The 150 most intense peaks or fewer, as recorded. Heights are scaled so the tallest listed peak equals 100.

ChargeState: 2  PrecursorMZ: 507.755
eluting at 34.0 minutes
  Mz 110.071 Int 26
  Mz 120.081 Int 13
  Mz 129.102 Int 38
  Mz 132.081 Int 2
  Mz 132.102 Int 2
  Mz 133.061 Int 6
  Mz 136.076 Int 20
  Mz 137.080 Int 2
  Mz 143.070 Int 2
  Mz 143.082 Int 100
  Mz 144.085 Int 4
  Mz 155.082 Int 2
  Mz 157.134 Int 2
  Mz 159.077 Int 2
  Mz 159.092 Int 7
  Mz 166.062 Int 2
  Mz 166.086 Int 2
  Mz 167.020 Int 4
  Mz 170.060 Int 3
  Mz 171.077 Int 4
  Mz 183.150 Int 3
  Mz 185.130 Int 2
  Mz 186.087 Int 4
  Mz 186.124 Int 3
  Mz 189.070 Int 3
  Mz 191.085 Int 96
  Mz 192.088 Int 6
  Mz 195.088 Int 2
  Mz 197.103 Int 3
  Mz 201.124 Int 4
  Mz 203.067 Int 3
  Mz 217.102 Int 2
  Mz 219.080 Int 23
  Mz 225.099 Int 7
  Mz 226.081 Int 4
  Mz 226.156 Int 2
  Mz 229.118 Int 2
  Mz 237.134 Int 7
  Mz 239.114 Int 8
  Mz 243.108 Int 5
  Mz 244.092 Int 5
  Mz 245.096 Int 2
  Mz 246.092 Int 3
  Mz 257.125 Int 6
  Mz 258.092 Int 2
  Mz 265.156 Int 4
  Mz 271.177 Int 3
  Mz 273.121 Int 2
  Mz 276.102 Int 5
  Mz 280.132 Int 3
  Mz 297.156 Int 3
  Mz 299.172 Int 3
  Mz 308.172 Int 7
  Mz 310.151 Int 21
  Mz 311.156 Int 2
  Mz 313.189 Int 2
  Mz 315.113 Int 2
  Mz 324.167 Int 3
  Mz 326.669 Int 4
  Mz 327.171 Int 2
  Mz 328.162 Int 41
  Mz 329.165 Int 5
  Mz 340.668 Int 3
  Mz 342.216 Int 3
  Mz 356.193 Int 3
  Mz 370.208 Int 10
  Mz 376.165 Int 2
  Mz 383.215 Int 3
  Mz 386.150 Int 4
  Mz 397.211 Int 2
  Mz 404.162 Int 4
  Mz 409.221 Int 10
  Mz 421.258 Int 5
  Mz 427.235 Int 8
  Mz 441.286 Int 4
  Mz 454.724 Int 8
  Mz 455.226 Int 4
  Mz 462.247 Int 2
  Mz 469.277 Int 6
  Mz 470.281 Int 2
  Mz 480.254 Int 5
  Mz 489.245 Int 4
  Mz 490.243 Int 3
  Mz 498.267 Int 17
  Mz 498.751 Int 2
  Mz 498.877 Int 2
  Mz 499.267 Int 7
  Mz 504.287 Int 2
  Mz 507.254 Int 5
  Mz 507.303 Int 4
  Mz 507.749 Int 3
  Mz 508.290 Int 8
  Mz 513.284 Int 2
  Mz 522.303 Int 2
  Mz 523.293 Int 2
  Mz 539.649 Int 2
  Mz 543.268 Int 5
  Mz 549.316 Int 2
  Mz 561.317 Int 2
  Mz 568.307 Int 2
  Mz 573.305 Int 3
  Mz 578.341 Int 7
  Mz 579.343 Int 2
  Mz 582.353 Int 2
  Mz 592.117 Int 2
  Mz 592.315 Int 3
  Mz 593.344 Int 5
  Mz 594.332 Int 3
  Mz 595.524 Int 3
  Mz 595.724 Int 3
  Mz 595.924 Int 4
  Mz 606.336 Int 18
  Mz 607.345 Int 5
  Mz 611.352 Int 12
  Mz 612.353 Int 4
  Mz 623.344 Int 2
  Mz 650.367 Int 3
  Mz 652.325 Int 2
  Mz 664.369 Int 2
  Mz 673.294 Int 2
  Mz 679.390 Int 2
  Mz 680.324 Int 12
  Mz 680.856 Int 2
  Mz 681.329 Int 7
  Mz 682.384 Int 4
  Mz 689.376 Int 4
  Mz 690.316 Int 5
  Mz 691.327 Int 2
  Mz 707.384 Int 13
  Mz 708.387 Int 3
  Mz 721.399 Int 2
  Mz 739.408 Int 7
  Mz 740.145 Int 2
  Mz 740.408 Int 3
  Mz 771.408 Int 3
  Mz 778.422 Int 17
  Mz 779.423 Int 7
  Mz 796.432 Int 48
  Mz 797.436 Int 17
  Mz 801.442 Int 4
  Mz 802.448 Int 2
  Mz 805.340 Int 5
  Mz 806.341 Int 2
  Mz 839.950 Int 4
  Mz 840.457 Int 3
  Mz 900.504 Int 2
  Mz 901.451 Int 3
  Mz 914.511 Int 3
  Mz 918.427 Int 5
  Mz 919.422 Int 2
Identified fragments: y3 +HTA 328.162, y5 +AV 498.267, y6 +I 611.352, y7 +A 682.384, y8 +G 739.408, y8(2+) 370.208, y9 +G 796.432, b2 +SM 219.080, b3 +G 276.102, b5 +GA 404.162, y3-18 310.151, y4-18 409.221, y5-18 480.254, y6-18 593.344, y8-18 721.399, y9-18 778.422, b3-18 258.092, b4-18 315.113, b5-18 386.150, a2 191.085, a5 376.165, p-18(2+) 498.751, int. AI-28 157.134, int. AI 185.130, int. GGA 186.087, int. MG 189.070, int. VH 237.134, int. HT 239.114, int. MGG 246.092, int. GGAI 299.172, int. AVH 308.172, int. GAIA 313.189, int. IAVH 421.258, Imm-H 110.071, a2 iso1 192.088, y3-18 iso1 311.156, y3 iso1 329.165, y5 iso1 499.267, y6 iso1 612.353, y8 iso1 740.408, y9-18 iso1 779.423, y9 iso1 797.436
Peptide call: SMGGAIAVHTA
Match probability: 99%
PTMs: none; Elemental formula: C42H71N13O14S; Calculated mass: 1013.4964 Da; Matched intensity: 46%; Bonds covered: 6 of 10; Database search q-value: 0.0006; Protein: Protein phosphatase methylesterase 1 (PPME1, Q9Y570); Neutral mass: 1013.495 Da

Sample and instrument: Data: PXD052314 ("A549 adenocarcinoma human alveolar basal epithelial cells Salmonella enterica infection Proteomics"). The study covers Escherichia coli and Homo sapiens. Recorded for this sample: strain: A549; material: cells. Prep note: protease digestion skipped. Fragmentation was carried out by HCD, with Orbitrap Exploris 480 as the instrument.